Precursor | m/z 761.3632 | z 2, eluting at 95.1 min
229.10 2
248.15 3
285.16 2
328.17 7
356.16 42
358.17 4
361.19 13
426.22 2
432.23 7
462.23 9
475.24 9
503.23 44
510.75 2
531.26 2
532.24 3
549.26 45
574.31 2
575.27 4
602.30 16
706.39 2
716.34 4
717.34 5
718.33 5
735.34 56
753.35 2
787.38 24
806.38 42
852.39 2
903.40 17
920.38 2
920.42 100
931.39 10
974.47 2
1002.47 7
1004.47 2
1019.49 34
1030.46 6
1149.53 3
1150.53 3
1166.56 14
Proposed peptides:
- C(pyrocam)LVFVNAWSTEGR | moderate
Precursor neutral mass: 1520.712 Da
Interpreted peaks:
229.10 2 a2
248.15 3 n/a
285.16 2 n/a
328.17 7 a3
356.16 42 b3
358.17 4 n/a
361.19 13 y3
426.22 2 n/a
432.23 7 int FVNA
462.23 9 y4
475.24 9 a4
503.23 44 b4
510.75 2 n/a
531.26 2 y5-18
532.24 3 y5-17
549.26 45 y5
574.31 2 a5
575.27 4 y10-17^2+
602.30 16 b5
706.39 2 n/a
716.34 4 b6
717.34 5 n/a
718.33 5 n/a
735.34 56 y6
753.35 2 n/a
787.38 24 b7
806.38 42 y7
852.39 2 n/a
903.40 17 y8-17
920.38 2 n/a
920.42 100 y8
931.39 10 n/a
974.47 2 n/a
1002.47 7 y9-17
1004.47 2 n/a
1019.49 34 y9
1030.46 6 n/a
1149.53 3 y10-17
1150.53 3 y10-17 M+1
1166.56 14 y10

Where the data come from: Taxonomy: Adineta vaga. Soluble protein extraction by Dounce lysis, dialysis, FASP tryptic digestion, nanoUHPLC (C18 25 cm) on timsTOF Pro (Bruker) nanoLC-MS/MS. Conditions of this sample: material: whole animal soluble protein extract. Digested with trypsin. Spectrometer: timsTOF Pro.